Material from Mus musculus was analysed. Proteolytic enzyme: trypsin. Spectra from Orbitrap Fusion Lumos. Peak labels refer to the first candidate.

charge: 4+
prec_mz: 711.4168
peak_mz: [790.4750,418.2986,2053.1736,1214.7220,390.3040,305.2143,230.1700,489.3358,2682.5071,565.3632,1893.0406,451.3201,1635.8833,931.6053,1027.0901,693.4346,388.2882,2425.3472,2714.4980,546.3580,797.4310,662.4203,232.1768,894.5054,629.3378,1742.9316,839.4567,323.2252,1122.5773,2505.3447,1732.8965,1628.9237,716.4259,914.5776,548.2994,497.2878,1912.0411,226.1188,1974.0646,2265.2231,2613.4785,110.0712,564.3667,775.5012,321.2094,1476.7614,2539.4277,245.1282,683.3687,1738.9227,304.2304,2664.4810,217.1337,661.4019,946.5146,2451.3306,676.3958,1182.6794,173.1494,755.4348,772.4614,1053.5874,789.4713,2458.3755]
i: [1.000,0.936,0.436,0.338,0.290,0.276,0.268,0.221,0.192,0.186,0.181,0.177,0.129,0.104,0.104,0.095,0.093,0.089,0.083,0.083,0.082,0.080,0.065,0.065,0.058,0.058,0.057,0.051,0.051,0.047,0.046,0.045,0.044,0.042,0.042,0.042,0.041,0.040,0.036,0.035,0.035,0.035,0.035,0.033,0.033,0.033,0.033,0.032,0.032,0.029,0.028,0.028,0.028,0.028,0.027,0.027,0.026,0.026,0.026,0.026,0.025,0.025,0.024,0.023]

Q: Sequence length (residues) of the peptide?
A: The peptide is 16 residues long.

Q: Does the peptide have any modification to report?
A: Yes. Reportable: a TMTpro tag on the N-terminus, a TMTpro tag on K11 and a TMTpro tag on K16.

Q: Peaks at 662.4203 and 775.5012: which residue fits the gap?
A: With a residue mass of 113.0841, leucine or isoleucine (L/I) matches the gap of 113.0809.

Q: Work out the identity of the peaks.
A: y1 +K(+304.21) = 451.32 | y2 +N = 565.36 | y4 +PQ = 790.48 | y8 = 1628.92 | y11 +PAD = 1912.04 | y15 = 2425.35 | b1 +(+304.21)-I = 418.30 | b3 +PF = 662.42 | b4 +I = 775.50 | b5 +R = 931.61 | b8 +PAD = 1214.72 | b12 = 2053.17 | b12++ = 1027.09 | y3-NH3 = 676.40 | y4-H2O = 772.46 | b5-NH3 = 914.58 | a1 = 390.30 | internal PF-CO = 217.13 | internal PQ = 226.12 | internal PF = 245.13 | internal DQYK(+304.21) = 839.46 | intact tag = 305.21

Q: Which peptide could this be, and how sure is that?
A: {"(+304.21)-IPFIRPADQYK(+304.21)DPQNK(+304.21)": "secure"}

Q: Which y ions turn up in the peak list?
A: y1, y2, y4, y8, y11 and y15.

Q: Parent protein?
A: Unconventional myosin-VI (Myo6, Q64331), residues 1150 to 1165.